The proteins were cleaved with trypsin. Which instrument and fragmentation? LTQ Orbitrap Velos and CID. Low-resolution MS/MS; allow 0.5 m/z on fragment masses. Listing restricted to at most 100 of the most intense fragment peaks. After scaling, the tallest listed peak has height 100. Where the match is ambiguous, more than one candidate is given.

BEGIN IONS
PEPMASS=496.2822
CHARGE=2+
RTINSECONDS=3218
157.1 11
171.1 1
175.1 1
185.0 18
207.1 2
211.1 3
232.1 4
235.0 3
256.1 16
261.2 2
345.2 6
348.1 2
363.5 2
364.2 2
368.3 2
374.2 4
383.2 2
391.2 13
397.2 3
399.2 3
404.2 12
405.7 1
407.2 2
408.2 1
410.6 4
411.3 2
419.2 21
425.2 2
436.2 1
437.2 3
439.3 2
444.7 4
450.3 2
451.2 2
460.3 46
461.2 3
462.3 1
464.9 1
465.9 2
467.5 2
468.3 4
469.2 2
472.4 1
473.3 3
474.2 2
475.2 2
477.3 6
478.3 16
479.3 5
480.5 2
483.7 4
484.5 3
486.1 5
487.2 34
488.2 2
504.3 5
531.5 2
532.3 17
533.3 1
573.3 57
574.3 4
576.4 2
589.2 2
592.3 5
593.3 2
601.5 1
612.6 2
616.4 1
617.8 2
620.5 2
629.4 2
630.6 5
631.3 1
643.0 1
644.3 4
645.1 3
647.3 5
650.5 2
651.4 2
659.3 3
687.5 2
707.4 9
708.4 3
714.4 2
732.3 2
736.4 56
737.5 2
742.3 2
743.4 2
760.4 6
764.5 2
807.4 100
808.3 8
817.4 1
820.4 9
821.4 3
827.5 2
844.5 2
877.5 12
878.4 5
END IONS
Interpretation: ALAYLDLGR [99%]
Modified residues: none | Elemental formula: C45H74N12O13 | Monoisotopic mass: 990.5498 Da | Precursor error: +0.0 ppm | Explained intensity: 67% | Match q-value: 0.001 | Order not fixed by the main ion series: A1-L2, G8-R9
Explained peaks: {"232.1": "y2", "345.2": "y3", "460.3": "y4", "573.3": "y5", "736.4": "y6", "807.4": "y7", "404.2": "y7(2+)", "185.0": "b2", "256.1": "b3", "419.2": "b4", "532.3": "b5", "647.3": "b6", "760.4": "b7", "391.2": "a4", "504.3": "a5", "157.1": "a2 or y1-H2O", "487.2": "precursor-H2O(2+)", "461.2": "y4 M+1", "533.3": "b5 M+1", "574.3": "y5 M+1", "737.5": "y6 M+1", "808.3": "y7 M+1"}